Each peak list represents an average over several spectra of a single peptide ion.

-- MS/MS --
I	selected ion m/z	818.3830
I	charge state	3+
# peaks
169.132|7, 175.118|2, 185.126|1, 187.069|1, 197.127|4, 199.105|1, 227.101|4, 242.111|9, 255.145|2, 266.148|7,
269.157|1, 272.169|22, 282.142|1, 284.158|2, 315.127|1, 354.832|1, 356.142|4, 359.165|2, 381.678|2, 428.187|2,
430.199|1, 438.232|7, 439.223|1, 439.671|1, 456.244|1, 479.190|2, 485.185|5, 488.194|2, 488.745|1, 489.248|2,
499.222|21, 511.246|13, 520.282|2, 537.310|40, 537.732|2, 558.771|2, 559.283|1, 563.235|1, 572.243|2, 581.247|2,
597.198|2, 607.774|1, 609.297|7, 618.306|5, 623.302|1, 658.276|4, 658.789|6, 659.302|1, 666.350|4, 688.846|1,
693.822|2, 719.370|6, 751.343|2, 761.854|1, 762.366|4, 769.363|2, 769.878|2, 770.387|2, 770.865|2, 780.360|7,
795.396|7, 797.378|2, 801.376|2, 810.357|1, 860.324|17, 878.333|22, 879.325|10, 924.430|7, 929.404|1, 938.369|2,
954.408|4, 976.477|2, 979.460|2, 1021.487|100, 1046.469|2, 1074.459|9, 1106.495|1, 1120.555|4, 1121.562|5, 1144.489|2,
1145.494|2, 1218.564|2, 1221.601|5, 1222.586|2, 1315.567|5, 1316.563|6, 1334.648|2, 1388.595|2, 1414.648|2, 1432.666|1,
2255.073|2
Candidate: RSDS[+79.9663]APPSPVSATVPEEEPPAPR (probable); or RS[+79.9663]DSAPPSPVSATVPEEEPPAPR (unlikely)
The site of the modification is ambiguous.
Formula: C101H162N29O40P; Calculated mass: 2452.1271 Da; Order not fixed by the main ion series: R1-D3, S4-A5, P6-S8, P19-A21
Identified fragments, taking the likeliest candidate: {"y9": 1021.487, "y5": 537.310, "b8": 878.333, "y2": 272.169, "b5-98": 499.222, "b8-18": 860.324, "y9^2": 511.246, "b8+i": 879.325, "b10": 1074.459, "b8-98": 780.360, "y8": 924.430, "y7": 795.396, "APP internal": 266.148, "PV-28 internal": 169.132, "b13-18+i": 1316.563, "y11": 1221.601, "b13-18": 1315.567, "PEEE internal": 485.185, "y10+i": 1121.562, "b13-98^2": 618.306, "PE internal": 227.101, "PV internal": 197.127, "y10": 1120.555, "PEE internal": 356.142, "y6": 666.350, "b13-18^2": 658.276, "b10-98": 976.477, "b5": 597.198, "b11-18^2": 572.243, "b3": 359.165, "y11+i": 1222.586, "y1": 175.118, "b10^2": 537.732, "b4-98": 428.187, "b9-18^2": 479.190, "b14-98": 1334.648, "y5-17": 520.282, "y2-17": 255.145, "b9^2": 488.194, "a10": 1046.469, "SPV internal": 284.158, "b11^2": 581.247, "PE-28 internal": 199.105, "PPS internal": 282.142, "b10-98^2": 488.745, "y5^2": 269.157, "PVSAT internal": 456.244, "b8^2": 439.671}

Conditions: The sample material stems from Mus musculus. Tandem mass spectra were obtained by HCD.